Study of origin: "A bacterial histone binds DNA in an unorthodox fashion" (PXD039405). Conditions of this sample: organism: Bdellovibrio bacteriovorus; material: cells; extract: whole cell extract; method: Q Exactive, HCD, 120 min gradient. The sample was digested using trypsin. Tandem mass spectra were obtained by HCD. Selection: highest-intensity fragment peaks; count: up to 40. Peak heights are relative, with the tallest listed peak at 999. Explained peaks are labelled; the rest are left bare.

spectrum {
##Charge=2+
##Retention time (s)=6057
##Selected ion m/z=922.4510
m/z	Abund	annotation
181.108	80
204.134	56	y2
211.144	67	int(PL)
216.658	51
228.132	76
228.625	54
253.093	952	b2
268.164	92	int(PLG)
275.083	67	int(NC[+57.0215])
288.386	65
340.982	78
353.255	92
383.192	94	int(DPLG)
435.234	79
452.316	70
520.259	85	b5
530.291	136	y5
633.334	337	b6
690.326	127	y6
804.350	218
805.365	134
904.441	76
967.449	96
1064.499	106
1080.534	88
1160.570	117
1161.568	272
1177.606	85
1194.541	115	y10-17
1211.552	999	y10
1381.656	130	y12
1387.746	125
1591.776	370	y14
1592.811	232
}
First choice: HDPLGIPFYNC[+57.0215]PTQGK, very likely
Precursor error: +8.2 ppm
Bonds covered: 7 of 15
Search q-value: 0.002
Protein match: Acyl-coenzyme A dehydrogenase (B9G79_08260, A0A1Z3N7Y6)
Species: Bdellovibrio bacteriovorus
Observed mass: 1842.887 Da
Residues the ladder does not order: H1-D2, P3-L4, P7-N10, P12-Q14, G15-K16